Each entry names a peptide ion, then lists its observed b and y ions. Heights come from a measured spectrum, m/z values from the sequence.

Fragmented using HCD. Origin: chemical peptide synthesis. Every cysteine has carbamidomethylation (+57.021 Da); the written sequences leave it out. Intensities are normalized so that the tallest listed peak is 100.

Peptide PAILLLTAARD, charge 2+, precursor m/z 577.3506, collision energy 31
m/z 169.0972 ab 100 label b2
m/z 282.1812 ab 95 label b3
m/z 290.1459 ab 3 label y2
m/z 361.1830 ab 8 label y3
m/z 395.2653 ab 57 label b4
m/z 432.2201 ab 18 label y4
m/z 508.3493 ab 31 label b5
m/z 510.8318 ab 6 label b10^2
m/z 533.2678 ab 60 label y5
m/z 621.4334 ab 7 label b6
m/z 646.3519 ab 89 label y6
m/z 722.4811 ab 2 label b7
m/z 759.4359 ab 85 label y7
m/z 872.5200 ab 71 label y8
m/z 985.6041 ab 37 label y9
m/z 1056.6411 ab 17 label y10

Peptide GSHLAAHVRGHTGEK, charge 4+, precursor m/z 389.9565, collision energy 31
m/z 145.0608 ab 23 label b2
m/z 147.1128 ab 100 label y1
m/z 217.6159 ab 23 label y4^2
m/z 276.1554 ab 11 label y2
m/z 282.1197 ab 67 label b3
m/z 333.1768 ab 63 label y3
m/z 337.6721 ab 7 label b7^2
m/z 340.8493 ab 41 label y9^3
m/z 364.5284 ab 13 label y10^3
m/z 375.2004 ab 9 label b11^3
m/z 388.2074 ab 21 label y11^3
m/z 392.7067 ab 9 label y7^2
m/z 395.2037 ab 30 label b4
m/z 425.9021 ab 29 label y12^3
m/z 427.8902 ab 9 label b13^3
m/z 434.2245 ab 56 label y4
m/z 442.2408 ab 83 label y8^2
m/z 466.2408 ab 31 label b5
m/z 470.9044 ab 11 label b14^3
m/z 471.5884 ab 39 label y13^3
m/z 510.7703 ab 54 label y9^2
m/z 537.2780 ab 41 label b6
m/z 546.2889 ab 40 label y10^2
m/z 562.2971 ab 10 label b11^2
m/z 581.8074 ab 100 label y11^2
m/z 638.3495 ab 36 label y12^2

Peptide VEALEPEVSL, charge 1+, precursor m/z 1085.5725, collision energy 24
m/z 300.1554 ab 2 label b3
m/z 318.2024 ab 1 label y3
m/z 413.2395 ab 2 label b4
m/z 542.2820 ab 18 label b5
m/z 544.2977 ab 100 label y5
m/z 639.3348 ab 4 label b6
m/z 673.3403 ab 7 label y6
m/z 768.3774 ab 7 label b7
m/z 786.4244 ab 2 label y7
m/z 857.4615 ab 2 label y8
m/z 867.4458 ab 27 label b8
m/z 954.4778 ab 7 label b9

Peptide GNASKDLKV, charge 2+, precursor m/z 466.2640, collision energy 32
m/z 118.0863 ab 21 label y1
m/z 172.0717 ab 100 label b2
m/z 243.1088 ab 23 label b3
m/z 246.1812 ab 43 label y2
m/z 301.6972 ab 2 label y5^2
m/z 330.1408 ab 11 label b4
m/z 345.2133 ab 5 label y6^2
m/z 359.2653 ab 34 label y3
m/z 380.7318 ab 18 label y7^2
m/z 407.7245 ab 4 label b8^2
m/z 437.7533 ab 8 label y8^2
m/z 474.2922 ab 17 label y4
m/z 573.2627 ab 69 label b6
m/z 602.3872 ab 13 label y5
m/z 686.3468 ab 27 label b7
m/z 689.4192 ab 43 label y6
m/z 760.4564 ab 38 label y7
m/z 814.4418 ab 5 label b8

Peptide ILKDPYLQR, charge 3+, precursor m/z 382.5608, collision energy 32
m/z 175.1190 ab 23 label y1
m/z 227.1754 ab 3 label b2
m/z 235.6523 ab 2 label b4^2
m/z 303.1775 ab 29 label y2
m/z 338.6925 ab 8 label y5^2
m/z 355.2704 ab 1 label b3
m/z 416.2616 ab 54 label y3
m/z 460.2534 ab 6 label y7^2
m/z 470.2973 ab 9 label b4
m/z 516.7955 ab 1 label y8^2
m/z 567.3501 ab 4 label b5
m/z 579.3250 ab 13 label y4
m/z 676.3777 ab 100 label y5
m/z 730.4134 ab 2 label b6
m/z 791.4046 ab 21 label y6
m/z 919.4996 ab 1 label y7

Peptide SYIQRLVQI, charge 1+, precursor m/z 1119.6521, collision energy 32
m/z 251.1026 ab 48 label b2
m/z 260.1605 ab 13 label y2
m/z 364.1867 ab 42 label b3
m/z 492.2453 ab 27 label b4
m/z 628.4141 ab 20 label y5
m/z 648.3464 ab 100 label b5
m/z 756.4727 ab 26 label y6
m/z 761.4304 ab 31 label b6
m/z 860.4988 ab 42 label b7
m/z 988.5574 ab 76 label b8

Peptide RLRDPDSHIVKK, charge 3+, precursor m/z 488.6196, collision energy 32
m/z 147.1128 ab 43 label y1
m/z 213.6504 ab 6 label b3^2
m/z 271.1639 ab 77 label b4^2
m/z 275.2078 ab 32 label y2
m/z 374.2762 ab 9 label y3
m/z 377.2037 ab 30 label b6^2
m/z 420.7198 ab 5 label b7^2
m/z 487.3603 ab 4 label y4
m/z 489.2492 ab 100 label b8^2
m/z 541.3205 ab 18 label b4
m/z 545.7913 ab 81 label b9^2
m/z 595.3254 ab 72 label b10^2
m/z 659.3729 ab 55 label b11^2
m/z 711.4512 ab 8 label y6
m/z 753.4002 ab 8 label b6
m/z 923.5309 ab 16 label y8

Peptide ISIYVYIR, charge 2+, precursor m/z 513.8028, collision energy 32
m/z 175.1190 ab 11 label y1
m/z 201.1234 ab 27 label b2
m/z 288.2030 ab 4 label y2
m/z 314.2074 ab 2 label b3
m/z 357.2027 ab 1 label y5^2
m/z 451.2664 ab 20 label y3
m/z 550.3348 ab 44 label y4
m/z 713.3981 ab 100 label y5
m/z 826.4822 ab 51 label y6
m/z 913.5142 ab 77 label y7

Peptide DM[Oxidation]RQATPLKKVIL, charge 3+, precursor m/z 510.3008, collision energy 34
m/z 132.1019 ab 77 label y1
m/z 245.1860 ab 31 label y2
m/z 263.0696 ab 5 label b2
m/z 274.1183 ab 53 label b4^2
m/z 309.6368 ab 40 label b5^2
m/z 357.2678 ab 4 label y6^2
m/z 360.1607 ab 46 label b6^2
m/z 405.7942 ab 100 label y7^2
m/z 408.6871 ab 9 label b7^2
m/z 419.1707 ab 14 label b3
m/z 456.3181 ab 5 label y8^2
m/z 472.3493 ab 23 label y4
m/z 547.2293 ab 38 label b4
m/z 593.3240 ab 30 label b10^2
m/z 600.4443 ab 42 label y5
m/z 618.2664 ab 84 label b5
m/z 642.8583 ab 41 label b11^2
m/z 699.4003 ab 19 label b12^2
m/z 713.5284 ab 15 label y6
m/z 719.3141 ab 65 label b6
m/z 810.5811 ab 58 label y7
m/z 929.4509 ab 12 label b8
m/z 1057.5459 ab 6 label b9